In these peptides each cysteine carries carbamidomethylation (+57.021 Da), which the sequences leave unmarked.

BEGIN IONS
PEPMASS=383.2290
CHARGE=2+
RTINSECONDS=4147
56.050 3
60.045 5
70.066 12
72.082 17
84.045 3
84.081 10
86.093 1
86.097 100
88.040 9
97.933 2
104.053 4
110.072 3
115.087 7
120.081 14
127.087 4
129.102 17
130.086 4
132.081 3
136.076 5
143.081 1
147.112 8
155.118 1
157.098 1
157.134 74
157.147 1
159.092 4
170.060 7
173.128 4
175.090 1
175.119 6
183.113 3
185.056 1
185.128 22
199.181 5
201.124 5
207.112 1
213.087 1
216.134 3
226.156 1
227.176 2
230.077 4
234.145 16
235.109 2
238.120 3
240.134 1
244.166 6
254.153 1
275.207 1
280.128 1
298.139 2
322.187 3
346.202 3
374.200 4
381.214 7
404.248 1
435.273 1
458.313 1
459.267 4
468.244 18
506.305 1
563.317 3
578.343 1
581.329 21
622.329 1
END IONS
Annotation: immonium S at 60.045; immonium K-NH3 at 84.081; immonium L/I at 86.097; immonium F at 120.081; y1-H2O at 129.102; y1-NH3 at 130.086; y1 at 147.112; a2 at 157.134; int LS-CO at 173.128; int LS-H2O at 183.113; b2 at 185.128; int LL-CO at 199.181; int LS at 201.124; int SF-CO at 207.112; y2-H2O at 216.134; int LL at 227.176; y2 at 234.145; int SF at 235.109; y3 at 381.214; y4 at 468.244; y5-H2O at 563.317; y5 at 581.329
Best hit: ALLSFSK
Confidence: 0.95
Modifications: none
Formula: C36H60N8O10
Theoretical neutral mass: 764.4432 Da
Matched intensity: 71%
Bonds covered: 5 of 6
Protein's organism: Nematostella vectensis
Neutral mass: 764.443 Da
Stretches of unproven order: A1-L2

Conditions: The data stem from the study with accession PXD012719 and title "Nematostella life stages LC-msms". The sample analysed here came from Nematostella vectensis. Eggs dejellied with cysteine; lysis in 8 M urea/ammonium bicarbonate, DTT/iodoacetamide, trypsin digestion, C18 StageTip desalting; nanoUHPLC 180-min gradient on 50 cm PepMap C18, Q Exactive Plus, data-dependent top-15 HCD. Peptides were generated by digestion with trypsin. Peptide fragmentation: HCD.